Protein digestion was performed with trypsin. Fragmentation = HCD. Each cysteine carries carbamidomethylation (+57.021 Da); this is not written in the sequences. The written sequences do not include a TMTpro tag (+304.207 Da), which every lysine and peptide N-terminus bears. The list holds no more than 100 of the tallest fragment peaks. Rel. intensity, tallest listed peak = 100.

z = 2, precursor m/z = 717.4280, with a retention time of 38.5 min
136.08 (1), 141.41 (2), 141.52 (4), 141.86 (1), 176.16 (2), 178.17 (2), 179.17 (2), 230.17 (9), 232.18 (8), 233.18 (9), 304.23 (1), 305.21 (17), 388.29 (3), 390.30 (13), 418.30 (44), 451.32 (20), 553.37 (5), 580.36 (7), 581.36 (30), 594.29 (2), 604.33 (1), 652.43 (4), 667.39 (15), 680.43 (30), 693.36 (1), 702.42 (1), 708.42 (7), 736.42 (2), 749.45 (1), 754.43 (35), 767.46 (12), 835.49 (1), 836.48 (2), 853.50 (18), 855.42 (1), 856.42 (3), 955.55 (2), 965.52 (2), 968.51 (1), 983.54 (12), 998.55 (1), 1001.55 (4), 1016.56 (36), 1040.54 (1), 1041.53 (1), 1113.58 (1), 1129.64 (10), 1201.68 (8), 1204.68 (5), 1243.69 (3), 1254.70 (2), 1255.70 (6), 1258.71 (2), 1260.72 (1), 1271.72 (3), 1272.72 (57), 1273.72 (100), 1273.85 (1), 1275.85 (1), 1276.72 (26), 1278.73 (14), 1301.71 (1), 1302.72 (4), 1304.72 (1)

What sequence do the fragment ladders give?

For the precursor at m/z 717.4280 in charge state 2+, the neutral mass is 1432.841 Da.

Stepping through the y ions from the C-terminus, beginning from water plus a proton (19.018):
y1 451.32: +432.30 = K(+304.21)
y2 580.36: +129.04 = E
y3 667.39: +87.03 = S
y4 754.43: +87.04 = S
y5 853.50: +99.07 = V
y6 1016.56: +163.06 = Y
What is left from the last y ion to MH+: 417.29 = L/I with the terminal +304.21

b series, N-terminal end first, starting from the mass of a proton (1.007):
b1 418.30: +417.29 = L/I with the terminal +304.21
b2 581.36: +163.06 = Y
b3 680.43: +99.07 = V
b4 767.46: +87.03 = S
b6 983.54: +216.08 = a gap (could be D + T, or E + S, in either order)
How far from the last b ion to MH+ minus water? 432.30 = K(+304.21)

The peptide comes out as LYVSSEK, calculated mass 1432.842 Da. The mass differences alone cannot distinguish L from I.

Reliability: 99%
Peak labels:
m/z 136.08: Y immonium
m/z 305.21: cleaved tag
m/z 390.30: a1
m/z 418.30: b1
m/z 451.32: y1
m/z 553.37: a2
m/z 580.36: y2
m/z 581.36: b2
m/z 652.43: a3
m/z 667.39: y3
m/z 680.43: b3
m/z 708.42: precursor-H2O^2+
m/z 736.42: y4-H2O
m/z 749.45: b4-H2O
m/z 754.43: y4
m/z 767.46: b4
m/z 836.48: b5-H2O
m/z 853.50: y5
m/z 955.55: a6
m/z 965.52: b6-H2O
m/z 983.54: b6
m/z 998.55: y6-H2O
m/z 1016.56: y6